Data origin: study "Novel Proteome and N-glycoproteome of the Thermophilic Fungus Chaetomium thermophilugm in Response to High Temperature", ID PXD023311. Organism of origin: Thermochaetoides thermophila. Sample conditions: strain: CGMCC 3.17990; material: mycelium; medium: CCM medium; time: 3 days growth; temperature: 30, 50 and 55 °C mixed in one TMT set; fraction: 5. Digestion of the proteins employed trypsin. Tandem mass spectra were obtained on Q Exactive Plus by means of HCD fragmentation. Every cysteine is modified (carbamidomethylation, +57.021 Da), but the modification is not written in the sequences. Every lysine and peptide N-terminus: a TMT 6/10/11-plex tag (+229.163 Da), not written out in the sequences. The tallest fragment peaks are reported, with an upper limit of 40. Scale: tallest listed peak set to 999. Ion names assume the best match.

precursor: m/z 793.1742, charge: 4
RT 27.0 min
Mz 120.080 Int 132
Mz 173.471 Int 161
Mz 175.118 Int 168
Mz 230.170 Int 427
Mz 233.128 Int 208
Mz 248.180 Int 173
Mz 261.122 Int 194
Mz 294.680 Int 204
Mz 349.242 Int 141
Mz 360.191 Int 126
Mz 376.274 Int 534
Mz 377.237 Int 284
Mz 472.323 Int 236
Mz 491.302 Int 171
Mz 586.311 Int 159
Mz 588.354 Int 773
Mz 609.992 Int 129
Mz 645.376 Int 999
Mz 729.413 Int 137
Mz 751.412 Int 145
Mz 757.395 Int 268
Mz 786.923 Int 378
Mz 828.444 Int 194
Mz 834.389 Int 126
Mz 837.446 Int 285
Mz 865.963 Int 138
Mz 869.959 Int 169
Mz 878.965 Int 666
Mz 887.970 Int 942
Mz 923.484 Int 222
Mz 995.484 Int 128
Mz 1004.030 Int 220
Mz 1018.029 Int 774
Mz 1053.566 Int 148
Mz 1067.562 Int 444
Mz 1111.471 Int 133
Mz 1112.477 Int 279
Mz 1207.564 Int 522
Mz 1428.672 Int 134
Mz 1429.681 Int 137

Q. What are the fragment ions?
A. 376.274 y1, 491.302 y2, 588.354 y3, 294.680 y3++, 645.376 y4, 923.484 y6, 729.413 b8++, 786.923 b9++, 837.446 b10++, 887.970 b11++, 1018.029 b13++, 1067.562 b14++, 828.444 b10-H2O++, 878.965 b11-H2O++, 233.128 int(PY-CO), 261.122 int(PY), 360.191 int(PYV), 120.080 imm. F, 230.170 cleaved tag

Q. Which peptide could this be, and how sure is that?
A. KLHQEEFSN[Deamidated]TTPYVIMFGPDK
Chance of being right: 95%
Also possible: nothing close

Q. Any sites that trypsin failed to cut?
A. Total missed: 1 (after K1).

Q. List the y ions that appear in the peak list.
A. y1, y2, y3, y4 and y6.

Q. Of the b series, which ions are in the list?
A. b8, b9, b10, b11, b13 and b14.

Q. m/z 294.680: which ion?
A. m/z 294.680 represents y3++, namely the last 3 residues (PDK), charge 2+.